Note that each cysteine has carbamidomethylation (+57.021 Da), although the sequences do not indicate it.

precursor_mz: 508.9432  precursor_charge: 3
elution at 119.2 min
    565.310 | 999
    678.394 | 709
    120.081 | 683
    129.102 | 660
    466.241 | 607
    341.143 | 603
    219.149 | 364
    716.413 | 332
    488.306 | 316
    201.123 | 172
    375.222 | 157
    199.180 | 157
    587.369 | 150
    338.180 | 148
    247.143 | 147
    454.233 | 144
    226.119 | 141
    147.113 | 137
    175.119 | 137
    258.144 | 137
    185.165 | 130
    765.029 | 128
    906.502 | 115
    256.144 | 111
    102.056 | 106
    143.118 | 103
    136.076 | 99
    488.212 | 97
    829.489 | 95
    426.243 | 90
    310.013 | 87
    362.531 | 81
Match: VFFPQDLLVQYR (confidence 0.99)
Calculated mass: 1523.8136 Da; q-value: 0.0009; Source protein: Transcription elongation factor, mitochondrial (Tefm, Q5SSK3); Residues: 317-328; Stretches of unproven order: V1-F2, F3-Q5, D6-L7
Peaks accounted for: 175.119 is y1, 338.180 is y2, 466.241 is y3, 565.310 is y4, 678.394 is y5, 906.502 is y7, 247.143 is b2, 219.149 is a2, 226.119 is PQ internal, 341.143 is PQD internal, 454.233 is PQDL internal, 488.212 is FPQD internal, 120.081 is immonium F, 136.076 is immonium Y

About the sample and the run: The material is from Mus musculus. Nuclear extract, anti-FLAG bead pull-down, 3xFLAG peptide elution, SDS-PAGE, in-gel trypsin digestion, StageTip cleanup; nanoLC on 50 cm EASY-Spray column, Orbitrap Fusion Lumos DDA with HCD and ion trap MS2. Sample conditions: strain: E14 embryonic stem cells; material: nuclear extract; genotype: endogenous N-terminal FLAG-HA-tagged Kat6b; treatment: FLAG affinity purification, bait KAT6B; extract: anti-FLAG pull-down eluate, in-gel trypsin digest. Proteins were cut into peptides with trypsin. The measurements used Orbitrap Fusion Lumos as the mass spectrometer and HCD for fragmentation.